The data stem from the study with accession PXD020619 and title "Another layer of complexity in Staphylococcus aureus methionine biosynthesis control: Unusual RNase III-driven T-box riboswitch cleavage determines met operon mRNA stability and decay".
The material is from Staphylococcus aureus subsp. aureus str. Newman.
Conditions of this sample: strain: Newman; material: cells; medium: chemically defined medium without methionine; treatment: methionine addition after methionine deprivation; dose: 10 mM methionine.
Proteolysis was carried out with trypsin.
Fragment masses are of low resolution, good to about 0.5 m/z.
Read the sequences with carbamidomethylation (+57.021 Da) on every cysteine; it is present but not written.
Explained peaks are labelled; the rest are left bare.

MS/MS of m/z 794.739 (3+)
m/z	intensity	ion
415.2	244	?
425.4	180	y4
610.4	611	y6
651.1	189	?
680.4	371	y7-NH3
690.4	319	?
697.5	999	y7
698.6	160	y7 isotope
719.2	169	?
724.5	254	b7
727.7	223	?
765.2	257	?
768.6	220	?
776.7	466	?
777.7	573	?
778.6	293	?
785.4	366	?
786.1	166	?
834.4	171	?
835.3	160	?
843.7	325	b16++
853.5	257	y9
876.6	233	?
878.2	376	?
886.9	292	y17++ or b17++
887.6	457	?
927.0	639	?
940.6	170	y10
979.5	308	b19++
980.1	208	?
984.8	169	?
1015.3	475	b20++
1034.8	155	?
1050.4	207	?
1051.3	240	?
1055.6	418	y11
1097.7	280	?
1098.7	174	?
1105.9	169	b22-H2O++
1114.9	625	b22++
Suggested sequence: SR(+10.01)GQTAILFDEVDSGVSGQAAQK(+8.01) (confidence 0.99)
Modified residues: a heavy SILAC label on R2 and a heavy SILAC label on K23; Theoretical neutral mass: 2381.1942 Da; Intensity explained: 45%; Organism: Staphylococcus aureus; Neutral mass: 2381.195 Da